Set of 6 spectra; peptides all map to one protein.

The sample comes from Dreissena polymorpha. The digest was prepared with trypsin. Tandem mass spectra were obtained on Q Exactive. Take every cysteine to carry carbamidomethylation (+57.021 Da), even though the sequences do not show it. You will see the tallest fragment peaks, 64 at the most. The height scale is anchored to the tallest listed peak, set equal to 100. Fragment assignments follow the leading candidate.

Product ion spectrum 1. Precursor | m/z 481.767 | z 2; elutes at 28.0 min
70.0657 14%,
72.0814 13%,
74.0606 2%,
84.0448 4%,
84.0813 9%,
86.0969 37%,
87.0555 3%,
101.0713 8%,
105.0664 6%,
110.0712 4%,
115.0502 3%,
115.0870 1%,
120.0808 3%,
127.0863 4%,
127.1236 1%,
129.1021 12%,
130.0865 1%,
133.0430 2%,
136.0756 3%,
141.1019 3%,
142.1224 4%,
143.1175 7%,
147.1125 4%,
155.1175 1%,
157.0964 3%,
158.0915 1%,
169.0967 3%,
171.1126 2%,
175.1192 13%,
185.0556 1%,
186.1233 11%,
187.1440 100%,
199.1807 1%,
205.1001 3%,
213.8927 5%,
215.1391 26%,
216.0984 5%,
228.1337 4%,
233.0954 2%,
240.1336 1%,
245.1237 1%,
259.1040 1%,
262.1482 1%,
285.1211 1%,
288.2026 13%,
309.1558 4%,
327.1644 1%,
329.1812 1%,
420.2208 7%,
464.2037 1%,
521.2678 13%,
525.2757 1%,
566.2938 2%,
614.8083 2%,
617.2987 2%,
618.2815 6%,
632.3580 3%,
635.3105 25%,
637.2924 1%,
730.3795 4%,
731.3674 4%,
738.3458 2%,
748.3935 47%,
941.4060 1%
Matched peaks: 175.12 is y1, 262.15 is y2, 420.22 is y4, 521.27 is y5, 635.31 is y6, 748.39 is y7, 215.14 is b2, 158.09 is y1-NH3, 245.12 is y2-NH3, 617.30 is y6-H2O, 618.28 is y6-NH3, 309.16 is y6-H2O^2+, 730.38 is y7-H2O, 731.37 is y7-NH3, 74.06 is a1, 187.14 is a2, 216.10 is NT internal, 228.13 is LN internal, 329.18 is LNT internal, 86.10 is Imm-L/I, 87.06 is Imm-N
Putative peptide: TILNTSASR
Confidence in the match: secure

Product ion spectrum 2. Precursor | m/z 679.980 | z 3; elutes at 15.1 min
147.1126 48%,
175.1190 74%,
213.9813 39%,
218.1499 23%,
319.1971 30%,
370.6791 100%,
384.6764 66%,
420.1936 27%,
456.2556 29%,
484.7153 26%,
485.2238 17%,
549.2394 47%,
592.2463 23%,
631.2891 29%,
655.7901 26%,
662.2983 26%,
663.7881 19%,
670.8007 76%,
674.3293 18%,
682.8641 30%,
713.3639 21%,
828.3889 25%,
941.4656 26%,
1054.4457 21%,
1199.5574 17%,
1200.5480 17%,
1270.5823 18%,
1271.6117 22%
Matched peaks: 147.11 is y1, 218.15 is y2, 319.20 is y3, 456.26 is y4, 713.36 is y6, 828.39 is y7, 941.47 is y8, 1199.56 is y10, 1270.58 is y11, 631.29 is b5, 384.68 is b6^2+, 420.19 is b7^2+, 484.72 is b8^2+, 549.24 is b9^2+
Putative peptide: KMQQDHAEELDQEHTAK
Confidence in the match: secure

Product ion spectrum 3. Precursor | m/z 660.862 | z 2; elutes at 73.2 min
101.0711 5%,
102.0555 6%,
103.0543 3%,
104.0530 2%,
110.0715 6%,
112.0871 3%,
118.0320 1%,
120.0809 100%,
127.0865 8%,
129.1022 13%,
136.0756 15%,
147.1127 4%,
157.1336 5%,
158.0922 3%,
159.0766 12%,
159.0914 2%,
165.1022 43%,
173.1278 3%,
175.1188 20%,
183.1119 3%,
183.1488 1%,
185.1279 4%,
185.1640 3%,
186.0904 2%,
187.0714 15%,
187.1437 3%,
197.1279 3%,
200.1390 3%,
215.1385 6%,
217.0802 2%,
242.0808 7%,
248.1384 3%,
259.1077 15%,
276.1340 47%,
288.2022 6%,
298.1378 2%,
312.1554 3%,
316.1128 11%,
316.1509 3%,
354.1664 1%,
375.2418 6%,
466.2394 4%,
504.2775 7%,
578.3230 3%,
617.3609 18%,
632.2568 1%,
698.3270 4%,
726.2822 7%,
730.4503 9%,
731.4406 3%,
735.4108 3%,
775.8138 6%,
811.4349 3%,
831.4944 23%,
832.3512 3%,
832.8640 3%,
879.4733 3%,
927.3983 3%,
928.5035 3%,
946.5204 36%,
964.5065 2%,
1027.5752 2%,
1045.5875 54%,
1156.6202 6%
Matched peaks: 175.12 is y1, 504.28 is y4, 617.36 is y5, 730.45 is y6, 831.49 is y7, 946.52 is y8, 1045.59 is y9, 276.13 is b2, 158.09 is y1-NH3, 928.50 is y8-H2O, 1027.58 is y9-H2O, 1156.62 is y10-NH3, 578.32 is y10-H2O^2+, 259.11 is b2-NH3, 248.14 is a2, 187.14 is TI-CO internal, 197.13 is TI-H2O internal, 215.14 is TI internal, 217.08 is DT internal, 298.14 is VDT-H2O internal, 316.15 is VDT internal, 101.07 is Imm-Q, 102.06 is Imm-E, 112.09 is Imm-R-NH3, 120.08 is Imm-F
Putative peptide: FQVDTIIETVR
Confidence in the match: secure

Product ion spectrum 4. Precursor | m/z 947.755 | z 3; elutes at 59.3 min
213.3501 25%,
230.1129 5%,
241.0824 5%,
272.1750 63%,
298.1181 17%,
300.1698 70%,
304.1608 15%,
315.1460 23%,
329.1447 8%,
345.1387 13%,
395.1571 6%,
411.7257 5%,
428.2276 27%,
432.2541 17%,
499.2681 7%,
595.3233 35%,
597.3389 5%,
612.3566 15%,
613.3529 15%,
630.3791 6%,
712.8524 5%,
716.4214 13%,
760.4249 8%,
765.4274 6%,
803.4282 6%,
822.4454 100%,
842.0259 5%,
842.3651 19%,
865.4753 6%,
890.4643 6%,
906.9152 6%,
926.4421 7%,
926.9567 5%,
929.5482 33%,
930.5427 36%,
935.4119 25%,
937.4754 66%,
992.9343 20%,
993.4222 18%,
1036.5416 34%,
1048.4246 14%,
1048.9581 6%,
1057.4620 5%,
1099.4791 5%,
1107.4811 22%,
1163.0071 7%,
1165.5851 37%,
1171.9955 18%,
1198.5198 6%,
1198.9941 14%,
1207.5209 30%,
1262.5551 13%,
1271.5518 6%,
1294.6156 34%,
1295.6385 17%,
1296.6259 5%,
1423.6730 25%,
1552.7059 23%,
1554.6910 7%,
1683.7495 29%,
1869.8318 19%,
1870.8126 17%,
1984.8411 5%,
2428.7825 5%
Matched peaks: 304.16 is y2, 432.25 is y3, 595.32 is y4, 765.43 is y6, 822.45 is y7, 411.73 is y7^2+, 937.48 is y8, 1036.54 is y9, 1165.59 is y10, 1294.62 is y11, 1423.67 is y12, 1552.71 is y13, 1683.75 is y14, 842.37 is y14^2+, 906.92 is y15^2+, 1869.83 is y16, 935.41 is y16^2+, 1984.84 is y17, 992.93 is y17^2+, 1107.48 is y19^2+, 1172.00 is y20^2+, 1207.52 is y21^2+, 1271.55 is y22^2+, 300.17 is b2, 428.23 is b3, 499.27 is b4, 1048.42 is y18-NH3^2+, 1163.01 is y20-H2O^2+, 1198.52 is y21-H2O^2+, 1198.99 is y21-NH3^2+, 1262.56 is y22-H2O^2+, 272.18 is a2, 230.11 is TQ internal, 315.15 is WQ internal, 329.14 is QAE internal, 345.14 is TQD internal
Putative peptide: LWQAETQDGEMEEEEVDGGIYKER
Confidence in the match: secure

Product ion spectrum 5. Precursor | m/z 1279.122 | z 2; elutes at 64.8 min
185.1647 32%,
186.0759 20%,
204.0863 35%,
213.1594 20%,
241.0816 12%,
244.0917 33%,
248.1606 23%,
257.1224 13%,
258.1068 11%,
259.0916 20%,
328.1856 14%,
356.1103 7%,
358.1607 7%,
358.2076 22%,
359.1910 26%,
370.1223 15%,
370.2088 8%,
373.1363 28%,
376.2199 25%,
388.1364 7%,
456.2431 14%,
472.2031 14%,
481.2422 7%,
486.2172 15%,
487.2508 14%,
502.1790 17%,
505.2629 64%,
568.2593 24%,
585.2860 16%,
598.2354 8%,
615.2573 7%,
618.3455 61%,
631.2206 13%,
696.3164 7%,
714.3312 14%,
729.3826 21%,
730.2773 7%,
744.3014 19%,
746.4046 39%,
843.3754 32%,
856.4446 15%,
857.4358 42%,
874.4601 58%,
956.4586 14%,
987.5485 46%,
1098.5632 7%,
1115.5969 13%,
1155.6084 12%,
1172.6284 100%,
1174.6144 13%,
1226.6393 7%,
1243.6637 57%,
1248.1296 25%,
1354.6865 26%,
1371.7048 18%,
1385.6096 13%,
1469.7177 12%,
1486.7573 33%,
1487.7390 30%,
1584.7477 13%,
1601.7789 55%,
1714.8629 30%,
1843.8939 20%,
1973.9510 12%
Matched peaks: 248.16 is y2, 376.22 is y3, 505.26 is y4, 618.35 is y5, 746.40 is y6, 874.46 is y7, 987.55 is y8, 1115.60 is y9, 1172.63 is y10, 1243.66 is y11, 1486.76 is y13, 1601.78 is y14, 1714.86 is y15, 1843.89 is y16, 213.16 is b2, 328.19 is b3, 456.24 is b4, 585.29 is b5, 714.33 is b6, 843.38 is b7, 956.46 is b8, 1385.61 is b12, 358.21 is y3-H2O, 359.19 is y3-NH3, 487.25 is y4-H2O, 729.38 is y6-NH3, 856.44 is y7-H2O, 857.44 is y7-NH3, 1155.61 is y10-NH3, 1226.64 is y11-NH3, 1354.69 is y12-NH3, 1469.72 is y13-NH3, 1584.75 is y14-NH3, 568.26 is b5-NH3, 696.32 is b6-H2O, 185.16 is a2, 241.08 is EE-H2O internal, 244.09 is DQ internal, 257.12 is QQ internal, 258.11 is QE internal, 259.09 is EE internal, 358.16 is ELD internal, 370.12 is EEE-H2O internal, 370.21 is QIQ internal, 373.14 is DQE internal, 388.14 is EEE internal, 472.20 is LDDQ internal, 486.22 is IDQE internal, 502.18 is DQEE internal
Putative peptide: VIDQEEELDDQAGQIQQLEQTK
Confidence in the match: secure

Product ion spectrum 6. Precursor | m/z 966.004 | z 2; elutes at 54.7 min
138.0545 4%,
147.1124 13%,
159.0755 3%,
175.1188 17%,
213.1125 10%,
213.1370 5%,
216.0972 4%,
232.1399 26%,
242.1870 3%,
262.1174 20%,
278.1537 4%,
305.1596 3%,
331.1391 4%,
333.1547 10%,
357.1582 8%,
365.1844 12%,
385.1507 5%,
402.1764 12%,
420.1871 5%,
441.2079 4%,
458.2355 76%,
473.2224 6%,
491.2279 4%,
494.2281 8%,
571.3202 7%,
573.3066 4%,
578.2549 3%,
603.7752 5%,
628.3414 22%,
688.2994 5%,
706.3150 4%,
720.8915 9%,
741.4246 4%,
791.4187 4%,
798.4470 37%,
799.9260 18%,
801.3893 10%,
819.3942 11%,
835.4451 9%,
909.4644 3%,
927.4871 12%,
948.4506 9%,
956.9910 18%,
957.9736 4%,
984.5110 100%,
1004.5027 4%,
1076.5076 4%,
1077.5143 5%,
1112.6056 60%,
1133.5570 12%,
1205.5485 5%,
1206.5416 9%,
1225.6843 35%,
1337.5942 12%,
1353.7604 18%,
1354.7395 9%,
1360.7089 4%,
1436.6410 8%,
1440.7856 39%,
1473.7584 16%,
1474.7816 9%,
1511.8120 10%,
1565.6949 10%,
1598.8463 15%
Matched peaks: 175.12 is y1, 232.14 is y2, 458.24 is y4, 571.32 is y5, 628.34 is y6, 741.42 is y7, 798.45 is y8, 927.49 is y9, 984.51 is y10, 1112.61 is y11, 1225.68 is y12, 1353.76 is y13, 1440.79 is y14, 720.89 is y14^2+, 1511.81 is y15, 1598.85 is y16, 799.93 is y16^2+, 835.45 is y17^2+, 262.12 is b3, 333.15 is b4, 420.19 is b5, 491.23 is b6, 578.25 is b7, 706.32 is b8, 819.39 is b9, 1004.50 is b11, 1133.56 is b12, 1473.76 is b16, 441.21 is y4-NH3, 791.42 is y16-NH3^2+, 402.18 is b5-H2O, 688.30 is b8-H2O, 801.39 is b9-H2O, 305.16 is a4, 956.99 is precursor-H2O^2+, 159.08 is AS internal, 216.10 is SQ internal, 242.19 is LK internal
Putative peptide: GGFASASQLKGEGLGLPEGR
Confidence in the match: secure

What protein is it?
Myosin motor domain-containing protein (DPMN_000729, A0A9D4MHX9).